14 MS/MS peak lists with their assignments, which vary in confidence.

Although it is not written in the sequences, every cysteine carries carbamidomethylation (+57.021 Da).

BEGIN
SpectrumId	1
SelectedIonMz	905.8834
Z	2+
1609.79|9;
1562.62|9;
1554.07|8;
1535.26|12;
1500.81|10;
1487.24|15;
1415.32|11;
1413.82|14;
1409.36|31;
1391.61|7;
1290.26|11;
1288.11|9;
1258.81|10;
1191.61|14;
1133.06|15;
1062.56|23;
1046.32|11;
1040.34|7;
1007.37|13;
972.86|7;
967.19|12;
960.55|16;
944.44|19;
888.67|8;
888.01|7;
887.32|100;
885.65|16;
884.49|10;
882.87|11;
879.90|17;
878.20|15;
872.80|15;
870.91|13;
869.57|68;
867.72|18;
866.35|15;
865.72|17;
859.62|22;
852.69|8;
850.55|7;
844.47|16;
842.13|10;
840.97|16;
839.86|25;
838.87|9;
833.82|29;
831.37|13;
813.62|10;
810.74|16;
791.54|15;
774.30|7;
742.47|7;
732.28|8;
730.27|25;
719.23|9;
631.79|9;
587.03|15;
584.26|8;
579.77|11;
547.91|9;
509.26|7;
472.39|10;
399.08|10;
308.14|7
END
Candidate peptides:
* EAEASMETQNSQGDANK picked at isotope +1 (good)
Molecular formula: C69H112N22O33S
Intensity explained: 17%
From protein: Clustered mitochondria protein homolog (KP509_02G073000, A0A8T2V730)
Protein positions: 53-69
Assigned peaks:
- y7, 719.23
- b7-H2O, 730.27
- b8-H2O, 831.37
- y9-NH3, 944.44
- b9-NH3, 960.55
- y10, 1062.56
- y11, 1191.61
- y13-H2O, 1391.61
- y13, 1409.36
- y15, 1609.79

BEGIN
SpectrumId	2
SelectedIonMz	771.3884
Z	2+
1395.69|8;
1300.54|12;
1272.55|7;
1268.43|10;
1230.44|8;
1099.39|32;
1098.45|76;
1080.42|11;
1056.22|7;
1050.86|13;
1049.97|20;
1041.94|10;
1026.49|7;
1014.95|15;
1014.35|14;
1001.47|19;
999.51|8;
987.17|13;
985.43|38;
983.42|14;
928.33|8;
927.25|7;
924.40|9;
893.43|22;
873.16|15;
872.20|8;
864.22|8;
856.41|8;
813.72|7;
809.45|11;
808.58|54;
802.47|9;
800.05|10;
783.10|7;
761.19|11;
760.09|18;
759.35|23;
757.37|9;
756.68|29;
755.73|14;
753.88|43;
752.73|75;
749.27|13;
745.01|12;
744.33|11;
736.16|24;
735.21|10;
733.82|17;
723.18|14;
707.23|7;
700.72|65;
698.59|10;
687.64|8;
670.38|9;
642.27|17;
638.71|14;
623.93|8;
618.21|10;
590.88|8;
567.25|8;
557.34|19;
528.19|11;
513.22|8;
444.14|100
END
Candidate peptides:
* AAVAEVEDAEIPAEK (firm)
Molecular formula: C66H108N16O26
Intensity explained: 37%
From protein: Histidine kinase/HSP90-like ATPase domain-containing protein (KP509_31G021500, A0A8T2QW36)
Protein positions: 94-108
Assigned peaks:
- y4, 444.14
- a6, 513.22
- y5, 557.34
- b7, 670.38
- y13^2, 700.72
- y7, 757.37
- b9, 856.41
- y9-H2O, 983.42
- b10, 985.43
- y9, 1001.47
- b11-H2O, 1080.42
- b11, 1098.45
- b11 iso1, 1099.39
- y12, 1300.54
- b14, 1395.69

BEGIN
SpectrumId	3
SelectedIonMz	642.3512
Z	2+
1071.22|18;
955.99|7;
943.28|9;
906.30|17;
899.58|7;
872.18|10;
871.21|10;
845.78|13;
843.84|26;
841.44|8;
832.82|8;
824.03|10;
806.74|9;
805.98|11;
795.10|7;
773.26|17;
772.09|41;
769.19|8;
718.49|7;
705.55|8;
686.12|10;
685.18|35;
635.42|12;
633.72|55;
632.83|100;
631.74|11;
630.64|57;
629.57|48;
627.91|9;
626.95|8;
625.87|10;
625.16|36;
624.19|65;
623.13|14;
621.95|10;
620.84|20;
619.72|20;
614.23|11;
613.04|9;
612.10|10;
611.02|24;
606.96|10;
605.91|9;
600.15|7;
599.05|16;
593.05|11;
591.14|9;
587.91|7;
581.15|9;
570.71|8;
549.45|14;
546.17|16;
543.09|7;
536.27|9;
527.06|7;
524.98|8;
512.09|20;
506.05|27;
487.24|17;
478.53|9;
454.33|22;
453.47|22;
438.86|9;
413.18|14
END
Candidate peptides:
* IVEAVSPELGNR (tentative)
Assigned peaks:
- b4, 413.18
- b5, 512.09
- y10-H2O^2, 527.06
- y10^2, 536.27
- b6-H2O, 581.15
- y5, 587.91
- b6, 599.05
- b6 iso1, 600.15
- y6, 685.18
- y6 iso1, 686.12
- y7, 772.09
- y7 iso1, 773.26
- y8, 871.21
- y10, 1071.22

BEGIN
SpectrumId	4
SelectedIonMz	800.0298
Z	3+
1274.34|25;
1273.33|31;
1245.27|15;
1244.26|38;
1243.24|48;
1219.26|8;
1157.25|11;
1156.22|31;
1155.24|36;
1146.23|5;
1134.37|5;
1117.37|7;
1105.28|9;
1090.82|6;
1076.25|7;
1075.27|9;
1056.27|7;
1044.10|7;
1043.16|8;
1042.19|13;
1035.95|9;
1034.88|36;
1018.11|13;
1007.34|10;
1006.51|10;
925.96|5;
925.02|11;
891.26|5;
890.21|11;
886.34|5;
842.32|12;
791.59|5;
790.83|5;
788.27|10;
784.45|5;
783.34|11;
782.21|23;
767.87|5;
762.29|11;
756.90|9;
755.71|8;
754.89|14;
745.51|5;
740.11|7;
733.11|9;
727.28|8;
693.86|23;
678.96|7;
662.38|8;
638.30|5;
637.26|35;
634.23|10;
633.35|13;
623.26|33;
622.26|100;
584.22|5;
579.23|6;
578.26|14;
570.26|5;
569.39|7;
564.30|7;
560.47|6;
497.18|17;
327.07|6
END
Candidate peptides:
* GGSQGYDNAVAIPAGGAGDEEELAK plus a sodium ion in place of a proton (+21.982 Da), site not determined (tentative)
Assigned peaks:
- b12^2, 578.26
- y13^2, 622.26
- b14^2, 662.38
- b17^2 or y16-H2O^2, 754.89
- y8, 890.21
- y8 iso1, 891.26
- y19^2, 925.02
- y20^2, 1006.51
- y10, 1018.11
- y21^2, 1034.88
- b11, 1042.19
- b11 iso1, 1043.16
- y11, 1075.27
- y11 iso1, 1076.25
- b24-H2O^2, 1117.37
- y12, 1146.23
- b12, 1155.24
- b12 iso1, 1156.22
- y13, 1243.24
- y13 iso1, 1244.26

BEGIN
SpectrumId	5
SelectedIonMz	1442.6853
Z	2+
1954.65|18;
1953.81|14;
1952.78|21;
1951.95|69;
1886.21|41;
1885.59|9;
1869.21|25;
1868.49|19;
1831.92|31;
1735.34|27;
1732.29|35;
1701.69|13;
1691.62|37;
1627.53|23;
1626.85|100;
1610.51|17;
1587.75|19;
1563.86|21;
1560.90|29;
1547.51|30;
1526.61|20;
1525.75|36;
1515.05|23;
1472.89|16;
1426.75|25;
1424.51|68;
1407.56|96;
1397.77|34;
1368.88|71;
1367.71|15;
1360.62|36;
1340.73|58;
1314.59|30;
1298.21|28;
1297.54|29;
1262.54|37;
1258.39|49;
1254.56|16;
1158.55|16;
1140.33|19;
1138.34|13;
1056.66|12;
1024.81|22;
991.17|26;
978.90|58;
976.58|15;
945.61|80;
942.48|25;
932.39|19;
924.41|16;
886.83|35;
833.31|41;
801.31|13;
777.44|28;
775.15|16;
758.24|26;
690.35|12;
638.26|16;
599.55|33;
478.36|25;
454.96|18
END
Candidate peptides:
* AAEEVVFGEPEVTTGASSDLQQVSSM[Oxidation]AK picked at isotope +1 (good)
Molecular formula: C121H195N31O48S
Intensity explained: 27%
From protein: AAA+ ATPase domain-containing protein (KP509_03G093200, A0A8T2V221)
Protein positions: 556-583
Assigned peaks:
- b6, 599.55
- y6, 638.26
- b9, 932.39
- y19^2, 976.58
- b11, 1158.55
- b13-H2O, 1340.73
- y13, 1367.71
- y14, 1424.51
- y15, 1525.75
- y15 iso1, 1526.61
- b16, 1587.75
- y16, 1626.85
- y19, 1951.95
- y19 iso1, 1952.78

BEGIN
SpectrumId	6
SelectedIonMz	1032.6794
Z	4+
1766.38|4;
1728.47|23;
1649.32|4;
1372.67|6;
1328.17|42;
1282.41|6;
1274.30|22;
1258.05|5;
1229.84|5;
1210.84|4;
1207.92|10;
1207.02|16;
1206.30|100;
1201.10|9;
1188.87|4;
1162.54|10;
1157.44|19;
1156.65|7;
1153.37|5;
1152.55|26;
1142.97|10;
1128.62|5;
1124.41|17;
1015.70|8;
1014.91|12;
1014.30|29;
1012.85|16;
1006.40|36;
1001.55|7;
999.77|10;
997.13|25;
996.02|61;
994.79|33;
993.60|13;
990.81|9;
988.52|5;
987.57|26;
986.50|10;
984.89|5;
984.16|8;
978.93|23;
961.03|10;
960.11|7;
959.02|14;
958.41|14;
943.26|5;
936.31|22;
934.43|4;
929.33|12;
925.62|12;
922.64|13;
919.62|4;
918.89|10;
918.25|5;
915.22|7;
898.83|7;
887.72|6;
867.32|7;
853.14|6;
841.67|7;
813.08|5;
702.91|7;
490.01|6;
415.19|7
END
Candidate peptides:
* DNEDKLDPQSGSVDTEGNTTESASTPEDDIGDCNGDDVK picked at isotope +1 (tentative)
Assigned peaks:
- y19^2, 1012.85
- b10-H2O, 1124.41
- y32^2, 1649.32

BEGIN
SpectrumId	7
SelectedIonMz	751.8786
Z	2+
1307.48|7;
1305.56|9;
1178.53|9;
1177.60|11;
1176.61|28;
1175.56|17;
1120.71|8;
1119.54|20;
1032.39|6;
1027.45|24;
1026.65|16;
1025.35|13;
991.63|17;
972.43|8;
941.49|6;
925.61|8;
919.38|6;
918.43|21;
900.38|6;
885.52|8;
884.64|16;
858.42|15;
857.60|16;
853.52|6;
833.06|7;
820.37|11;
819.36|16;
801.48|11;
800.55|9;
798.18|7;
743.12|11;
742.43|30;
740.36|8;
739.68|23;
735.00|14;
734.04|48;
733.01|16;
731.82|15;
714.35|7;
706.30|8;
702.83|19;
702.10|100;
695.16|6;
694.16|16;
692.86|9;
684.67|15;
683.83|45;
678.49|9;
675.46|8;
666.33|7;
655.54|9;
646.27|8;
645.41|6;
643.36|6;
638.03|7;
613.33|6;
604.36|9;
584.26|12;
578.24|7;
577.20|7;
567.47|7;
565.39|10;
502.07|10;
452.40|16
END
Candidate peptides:
* LNVQEVLETDDAR picked at isotope +1 (firm)
Molecular formula: C62H104N18O25
Intensity explained: 18%
From protein: VPS9 domain-containing protein (KP509_04G053400, A0A8T2V0F3)
Protein positions: 443-455
Assigned peaks:
- y5, 577.20
- b5, 584.26
- y11^2, 638.03
- b6-NH3, 666.33
- y6, 706.30
- precursor-H2O^2, 742.43
- y7, 819.36
- y8-H2O, 900.38
- y8, 918.43
- y8 iso1, 919.38
- b8, 925.61
- b9, 1026.65
- y10, 1175.56

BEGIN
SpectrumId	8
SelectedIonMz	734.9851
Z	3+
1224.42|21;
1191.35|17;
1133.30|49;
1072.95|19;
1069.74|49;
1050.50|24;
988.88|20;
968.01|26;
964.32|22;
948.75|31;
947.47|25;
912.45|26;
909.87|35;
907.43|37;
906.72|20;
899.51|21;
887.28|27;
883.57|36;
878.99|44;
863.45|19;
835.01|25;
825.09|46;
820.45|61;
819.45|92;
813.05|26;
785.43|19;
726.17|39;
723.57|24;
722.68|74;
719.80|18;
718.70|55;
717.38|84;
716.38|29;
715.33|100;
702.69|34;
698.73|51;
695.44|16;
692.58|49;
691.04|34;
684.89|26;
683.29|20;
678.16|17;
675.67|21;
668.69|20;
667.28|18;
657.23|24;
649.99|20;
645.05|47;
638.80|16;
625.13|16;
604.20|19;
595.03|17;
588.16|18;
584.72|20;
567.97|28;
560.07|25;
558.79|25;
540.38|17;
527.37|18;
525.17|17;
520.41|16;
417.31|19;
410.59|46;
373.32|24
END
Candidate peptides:
* EDDRDDEEEYSPYLGIEK picked at isotope +1 (fair)
Assigned peaks:
- y7^2, 410.59
- b11^2, 692.58
- y6, 722.68
- y6 iso1, 723.57
- y7, 819.45
- y7 iso1, 820.45
- b14^2, 878.99
- y8, 906.72
- b15^2, 907.43
- b16^2, 964.32
- y9, 1069.74
- b9, 1133.30

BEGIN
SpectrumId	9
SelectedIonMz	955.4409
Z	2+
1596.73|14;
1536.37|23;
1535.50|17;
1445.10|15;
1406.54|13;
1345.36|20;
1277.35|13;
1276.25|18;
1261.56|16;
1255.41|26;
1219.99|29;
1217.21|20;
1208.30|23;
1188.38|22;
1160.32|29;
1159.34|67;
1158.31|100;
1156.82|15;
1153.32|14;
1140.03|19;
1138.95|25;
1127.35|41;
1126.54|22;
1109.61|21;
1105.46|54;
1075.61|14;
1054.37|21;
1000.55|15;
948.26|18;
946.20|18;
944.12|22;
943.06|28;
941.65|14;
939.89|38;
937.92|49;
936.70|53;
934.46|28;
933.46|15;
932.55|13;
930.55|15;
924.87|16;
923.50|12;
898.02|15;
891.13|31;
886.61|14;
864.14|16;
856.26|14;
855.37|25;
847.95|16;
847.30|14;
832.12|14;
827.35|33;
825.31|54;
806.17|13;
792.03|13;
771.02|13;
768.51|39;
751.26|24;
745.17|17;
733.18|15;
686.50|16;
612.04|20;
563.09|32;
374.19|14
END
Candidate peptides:
* TNFDSWPLGGATVSEDGR picked at isotope +1 (tentative)
Assigned peaks:
- y5, 563.09
- b6-H2O, 733.18
- y7-H2O, 745.17
- b6, 751.26
- y16^2, 847.30
- y9, 891.13
- y10, 948.26
- y12, 1158.31
- y12 iso1, 1159.34

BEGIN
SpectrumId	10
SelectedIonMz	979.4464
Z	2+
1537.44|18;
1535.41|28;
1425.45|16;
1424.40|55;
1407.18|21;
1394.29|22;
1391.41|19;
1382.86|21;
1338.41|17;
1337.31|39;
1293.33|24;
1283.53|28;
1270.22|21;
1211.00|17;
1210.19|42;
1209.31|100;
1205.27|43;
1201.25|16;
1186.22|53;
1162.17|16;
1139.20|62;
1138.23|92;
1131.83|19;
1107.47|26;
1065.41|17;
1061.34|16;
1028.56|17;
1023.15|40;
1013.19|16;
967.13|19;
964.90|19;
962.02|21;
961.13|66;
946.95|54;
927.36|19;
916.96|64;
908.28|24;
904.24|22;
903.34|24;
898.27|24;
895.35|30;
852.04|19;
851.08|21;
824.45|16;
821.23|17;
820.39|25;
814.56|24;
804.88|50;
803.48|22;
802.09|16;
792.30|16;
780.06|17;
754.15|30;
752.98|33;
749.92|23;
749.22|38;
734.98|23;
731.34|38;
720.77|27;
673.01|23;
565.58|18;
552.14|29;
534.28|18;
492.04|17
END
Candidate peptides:
* DYAALSGAAN[Deamidated]GNVSNETFR (good)
Molecular formula: C82H124N24O32
Intensity explained: 39%
From protein: glycine--tRNA ligase (KP509_20G009400, A0A8T2SFW8)
Protein positions: 59-77
Assigned peaks:
- y4, 552.14
- b8, 749.22
- y6, 752.98
- b9-H2O, 802.09
- y16^2, 804.88
- y9, 1023.15
- y10, 1138.23
- y10 iso1, 1139.20
- b13, 1205.27
- y11, 1209.31
- y11 iso1, 1210.19
- y13, 1337.31
- y13 iso1, 1338.41
- y14, 1424.40
- y14 iso1, 1425.45
- b16, 1535.41
- y15, 1537.44

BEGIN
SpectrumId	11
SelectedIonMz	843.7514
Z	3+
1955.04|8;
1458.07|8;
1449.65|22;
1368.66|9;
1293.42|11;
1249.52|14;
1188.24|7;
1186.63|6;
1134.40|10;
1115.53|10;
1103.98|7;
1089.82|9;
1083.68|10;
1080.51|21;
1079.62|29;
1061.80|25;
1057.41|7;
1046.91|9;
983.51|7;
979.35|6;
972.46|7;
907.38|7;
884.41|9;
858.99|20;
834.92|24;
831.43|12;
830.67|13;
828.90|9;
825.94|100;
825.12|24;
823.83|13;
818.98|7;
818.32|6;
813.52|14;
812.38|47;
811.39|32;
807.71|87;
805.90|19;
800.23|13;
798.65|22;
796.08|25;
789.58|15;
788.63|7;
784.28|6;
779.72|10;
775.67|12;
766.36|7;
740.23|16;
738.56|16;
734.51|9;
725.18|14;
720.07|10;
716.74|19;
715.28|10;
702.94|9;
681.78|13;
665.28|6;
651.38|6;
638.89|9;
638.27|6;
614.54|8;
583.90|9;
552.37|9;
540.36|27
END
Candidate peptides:
* AATLNGGPGHANVDSSPVAPPEASSPK picked at isotope +1 (good)
Molecular formula: C107H170N32O39
Intensity explained: 30%
From protein: Dihydrolipoamide acetyltransferase component of pyruvate dehydrogenase complex (KP509_12G023000, A0A8T2TJC7)
Protein positions: 157-183
Assigned peaks:
- y11^2, 540.36
- y12^2, 583.90
- b14^2, 638.27
- b8-NH3, 665.28
- b15^2, 681.78
- y7, 715.28
- y15^2, 734.51
- y25^3, 796.08
- y8, 812.38
- y8 iso1, 813.52
- b18^2, 823.83
- b19^2, 858.99
- b20^2, 907.38
- y20^2, 972.46
- y11, 1079.62
- y11 iso1, 1080.51
- y14, 1368.66
- b16, 1449.65

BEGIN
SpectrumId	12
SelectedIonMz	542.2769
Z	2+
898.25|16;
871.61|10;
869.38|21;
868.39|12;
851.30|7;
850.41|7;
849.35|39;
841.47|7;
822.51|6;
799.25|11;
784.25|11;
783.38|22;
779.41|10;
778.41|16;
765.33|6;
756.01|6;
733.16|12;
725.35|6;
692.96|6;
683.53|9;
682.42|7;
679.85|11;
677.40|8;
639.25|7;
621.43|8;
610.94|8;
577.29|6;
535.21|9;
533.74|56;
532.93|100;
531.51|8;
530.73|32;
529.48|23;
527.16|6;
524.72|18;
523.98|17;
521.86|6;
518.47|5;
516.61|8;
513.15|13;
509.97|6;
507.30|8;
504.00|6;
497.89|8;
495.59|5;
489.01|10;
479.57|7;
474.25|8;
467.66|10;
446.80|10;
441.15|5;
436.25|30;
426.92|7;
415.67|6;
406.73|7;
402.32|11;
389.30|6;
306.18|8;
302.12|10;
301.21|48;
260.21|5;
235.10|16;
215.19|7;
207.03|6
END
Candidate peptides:
* AYATQFTPGK (firm)
Molecular formula: C50H74N12O15
Intensity explained: 39%
Assigned peaks:
- a2, 207.03
- b2, 235.10
- y3, 301.21
- b3, 306.18
- b4-H2O, 389.30
- y4, 402.32
- precursor-H2O^2, 532.93
- b5, 535.21
- y6, 677.40
- b6, 682.42
- b7-H2O, 765.33
- y7, 778.41
- y7 iso1, 779.41
- b7, 783.38
- b7 iso1, 784.25
- y8, 849.35
- y8 iso1, 850.41

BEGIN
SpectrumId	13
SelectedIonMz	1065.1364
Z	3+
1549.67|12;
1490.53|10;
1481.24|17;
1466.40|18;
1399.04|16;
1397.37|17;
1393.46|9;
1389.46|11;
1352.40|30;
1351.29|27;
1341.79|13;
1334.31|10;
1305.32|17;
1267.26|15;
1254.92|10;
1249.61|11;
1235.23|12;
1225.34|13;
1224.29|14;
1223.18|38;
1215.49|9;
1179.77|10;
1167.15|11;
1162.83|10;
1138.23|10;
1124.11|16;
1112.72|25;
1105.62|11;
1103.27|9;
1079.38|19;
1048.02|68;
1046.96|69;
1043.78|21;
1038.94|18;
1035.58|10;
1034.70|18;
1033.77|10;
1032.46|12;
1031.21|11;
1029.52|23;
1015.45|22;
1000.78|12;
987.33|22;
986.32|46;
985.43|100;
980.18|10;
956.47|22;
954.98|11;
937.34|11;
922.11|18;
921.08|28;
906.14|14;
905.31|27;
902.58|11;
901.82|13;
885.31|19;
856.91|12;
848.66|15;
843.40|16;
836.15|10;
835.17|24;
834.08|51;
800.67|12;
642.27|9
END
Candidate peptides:
* LDETDNSDAYVQPAM[Oxidation]ETDLYAPEAAYAGR picked at isotope +1 (tentative)
Assigned peaks:
- y8, 834.08
- y8 iso1, 835.17
- y9, 905.31
- y9 iso1, 906.14
- y17^2, 921.08
- y18^2, 985.43
- y19^2, 1034.70
- b10, 1124.11
- b21^2, 1179.77
- b11, 1223.18
- b11 iso1, 1224.29
- b12-NH3, 1334.31
- b12, 1351.29
- y13, 1397.37

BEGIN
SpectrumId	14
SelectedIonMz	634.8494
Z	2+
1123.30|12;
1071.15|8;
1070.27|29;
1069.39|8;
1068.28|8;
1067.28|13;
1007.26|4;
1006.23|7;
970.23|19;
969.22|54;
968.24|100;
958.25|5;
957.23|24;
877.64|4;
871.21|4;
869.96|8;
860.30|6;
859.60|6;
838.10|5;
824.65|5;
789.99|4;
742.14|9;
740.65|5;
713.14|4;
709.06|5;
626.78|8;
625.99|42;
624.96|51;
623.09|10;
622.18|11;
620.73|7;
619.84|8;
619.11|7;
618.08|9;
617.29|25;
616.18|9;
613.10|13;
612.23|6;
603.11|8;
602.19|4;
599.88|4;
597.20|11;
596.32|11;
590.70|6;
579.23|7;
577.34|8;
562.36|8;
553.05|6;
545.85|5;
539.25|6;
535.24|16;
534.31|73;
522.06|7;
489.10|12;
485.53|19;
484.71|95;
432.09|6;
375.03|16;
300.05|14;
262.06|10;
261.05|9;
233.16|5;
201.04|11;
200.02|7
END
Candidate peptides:
* TVVPGNPLDDLK picked at isotope +1 (speculative)
Assigned peaks:
- b2, 201.04
- b3, 300.05
- y3, 375.03
- y9^2, 484.71
- y10^2, 534.31
- y5, 603.11
- precursor-H2O^2, 624.96
- y9, 968.24
- y9 iso1, 969.22
- y10, 1067.28
- y10 iso1, 1068.28

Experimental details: Sample organism: Ceratopteris richardii. enzyme=trypsin. The mass spectrometer was Orbitrap Fusion. Expect fragment mass errors of up to 0.5 m/z.